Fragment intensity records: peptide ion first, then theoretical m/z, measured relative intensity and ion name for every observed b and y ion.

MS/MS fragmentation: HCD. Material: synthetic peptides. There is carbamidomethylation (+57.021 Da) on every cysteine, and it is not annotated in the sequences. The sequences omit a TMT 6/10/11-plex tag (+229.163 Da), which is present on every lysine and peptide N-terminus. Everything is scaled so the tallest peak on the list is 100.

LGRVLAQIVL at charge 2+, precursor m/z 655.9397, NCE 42
132.102 3 y1
231.170 8 y2
343.254 5 b1
384.768 5 b5^2+
400.276 1 b2
420.287 11 b6^2+
484.316 100 b7^2+
484.816 37 y9^2+
540.858 25 b8^2+
543.350 1 y5
556.377 2 b3
590.392 8 b9^2+
655.445 2 b4
656.434 12 y6
768.529 2 b5
839.566 12 b6
967.625 29 b7
968.625 14 y9
1080.709 5 b8

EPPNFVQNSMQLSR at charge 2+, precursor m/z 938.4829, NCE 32
175.119 5 y1
262.151 2 y2
359.213 77 b1
375.235 2 y3
456.266 6 b2
503.294 2 y4
634.334 1 y5
667.361 2 b4
710.854 6 y12^2+
721.366 3 y6
759.380 100 y13^2+
814.430 3 b5
835.409 3 y7
913.498 4 b6
963.468 7 y8
1041.557 2 b7
1062.536 3 y9
1209.604 2 y10
1323.647 1 y11
1420.700 3 y12
1501.731 1 b11
1517.753 14 y13

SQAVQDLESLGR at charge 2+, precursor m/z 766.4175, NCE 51
175.119 57 y1
232.140 18 y2
317.202 58 b1
345.224 9 y3
432.257 29 y4
445.261 90 b2
516.298 100 b3
561.299 4 y5
615.366 35 b4
674.383 22 y6
743.425 9 b5
789.410 2 y7
858.452 32 b6
917.469 1 y8
971.536 1 b7

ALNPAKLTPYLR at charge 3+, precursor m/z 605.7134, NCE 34
175.119 100 y1
288.203 7 y2
301.207 58 b1
414.291 38 b2
527.345 80 b6^2+
528.334 84 b3
548.319 29 y4
560.358 7 y7^2+
583.887 45 b7^2+
634.411 93 b8^2+
644.403 71 y9^2+
649.367 24 y5
696.424 11 b5
701.424 31 y10^2+
757.966 29 y11^2+
762.451 25 y6
764.469 45 b10^2+
821.011 29 b11^2+
1119.709 9 y7
1287.799 18 y9

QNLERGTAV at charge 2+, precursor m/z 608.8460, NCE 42
118.086 20 y1
189.123 36 y2
252.150 2 y5^2+
358.229 64 b1
435.753 36 b5^2+
464.264 6 b6^2+
472.272 100 b2
503.294 42 y5
514.788 16 b7^2+
550.307 16 b8^2+
585.356 78 b3
632.336 12 y6
714.398 82 b4
745.420 12 y7
859.463 28 y8

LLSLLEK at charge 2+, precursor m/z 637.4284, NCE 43
343.254 100 b1
376.276 67 y1
456.338 50 b2
505.318 44 y2
543.370 64 b3
618.402 39 y3
656.454 41 b4
731.486 18 y4
769.539 21 b5
818.518 31 y5
898.581 13 b6
931.603 24 y6